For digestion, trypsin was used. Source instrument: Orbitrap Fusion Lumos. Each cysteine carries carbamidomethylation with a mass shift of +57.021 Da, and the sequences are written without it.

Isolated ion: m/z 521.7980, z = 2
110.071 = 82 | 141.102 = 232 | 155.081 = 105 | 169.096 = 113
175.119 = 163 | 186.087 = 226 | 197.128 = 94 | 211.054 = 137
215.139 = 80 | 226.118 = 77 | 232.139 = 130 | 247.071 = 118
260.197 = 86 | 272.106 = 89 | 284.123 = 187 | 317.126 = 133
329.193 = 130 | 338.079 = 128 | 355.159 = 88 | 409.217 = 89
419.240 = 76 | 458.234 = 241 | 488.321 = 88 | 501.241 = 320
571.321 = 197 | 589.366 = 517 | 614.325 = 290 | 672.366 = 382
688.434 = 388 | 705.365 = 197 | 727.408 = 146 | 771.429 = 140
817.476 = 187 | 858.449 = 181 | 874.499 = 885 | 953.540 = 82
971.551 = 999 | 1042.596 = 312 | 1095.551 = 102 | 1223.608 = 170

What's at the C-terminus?
Arginine, R.

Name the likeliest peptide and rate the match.
#1 APGEVTITVR	99%

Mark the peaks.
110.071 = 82 ? | 141.102 = 232 a2 | 155.081 = 105 int(PG) | 169.096 = 113 b2
175.119 = 163 y1 | 186.087 = 226 ? | 197.128 = 94 int(TI-H2O) | 211.054 = 137 ?
215.139 = 80 int(TI) | 226.118 = 77 b3 | 232.139 = 130 ? | 247.071 = 118 ?
260.197 = 86 ? | 272.106 = 89 ? | 284.123 = 187 int(PGE) | 317.126 = 133 ?
329.193 = 130 ? | 338.079 = 128 ? | 355.159 = 88 b4 | 409.217 = 89 ?
419.240 = 76 ? | 458.234 = 241 ? | 488.321 = 88 y4 | 501.241 = 320 ?
571.321 = 197 ? | 589.366 = 517 y5 | 614.325 = 290 ? | 672.366 = 382 ?
688.434 = 388 y6 | 705.365 = 197 ? | 727.408 = 146 ? | 771.429 = 140 ?
817.476 = 187 y7 | 858.449 = 181 ? | 874.499 = 885 y8 | 953.540 = 82 y9-H2O
971.551 = 999 y9 | 1042.596 = 312 ? | 1095.551 = 102 ? | 1223.608 = 170 ?

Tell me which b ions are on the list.
b2, b3 and b4.